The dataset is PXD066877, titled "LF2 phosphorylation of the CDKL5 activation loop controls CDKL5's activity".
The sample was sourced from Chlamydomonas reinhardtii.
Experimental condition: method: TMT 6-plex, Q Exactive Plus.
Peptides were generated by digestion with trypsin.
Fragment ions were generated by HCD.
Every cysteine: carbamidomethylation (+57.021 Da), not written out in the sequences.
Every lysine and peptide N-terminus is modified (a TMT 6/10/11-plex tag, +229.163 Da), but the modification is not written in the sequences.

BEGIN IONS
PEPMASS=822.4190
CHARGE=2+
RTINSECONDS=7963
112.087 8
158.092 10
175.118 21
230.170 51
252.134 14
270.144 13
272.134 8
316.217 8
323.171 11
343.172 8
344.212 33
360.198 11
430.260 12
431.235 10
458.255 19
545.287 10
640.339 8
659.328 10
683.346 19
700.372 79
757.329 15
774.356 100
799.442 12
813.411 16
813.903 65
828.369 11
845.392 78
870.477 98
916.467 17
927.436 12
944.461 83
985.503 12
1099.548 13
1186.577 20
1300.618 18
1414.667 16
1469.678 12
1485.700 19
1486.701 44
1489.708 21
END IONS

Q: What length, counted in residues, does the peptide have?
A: Its length is 15 residues.

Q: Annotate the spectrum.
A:
ion	m/z
y1	175.118
y4	360.198
y5	431.235
y8	700.372
y9	799.442
y10	870.477
y11	985.503
y12	1099.548
y13	1186.577
y14	1300.618
b1	344.212
b2	458.255
b3	545.287
b4	659.328
b5	774.356
b6	845.392
b7	944.461
y1-NH3	158.092
y3-NH3	272.134
y4-NH3	343.172
y8-NH3	683.346
b5-NH3	757.329
b6-NH3	828.369
b7-NH3	927.436
a1	316.217
a2	430.260
a7	916.467
parent-H2O++	813.411
parent-NH3++	813.903
PAT-H2O internal	252.134
PAT internal	270.144
R-NH3 immonium	112.087
intact tag	230.170

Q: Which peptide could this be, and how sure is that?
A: NNSNDAVPATAAGGR
Reliability: very strong

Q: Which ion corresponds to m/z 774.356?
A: The m/z 774.356 peak is b5, meaning the first 5 residues (NNSND), charge 1+.

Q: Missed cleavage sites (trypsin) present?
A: Missed cleavages: none.

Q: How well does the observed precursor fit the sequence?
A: The mass error is +0.5 ppm, as the calculated m/z is 822.4186.

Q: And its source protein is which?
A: Flagellar associated protein (CHLRE_16g654150v5, A0A2K3CT22), residues 147 to 161.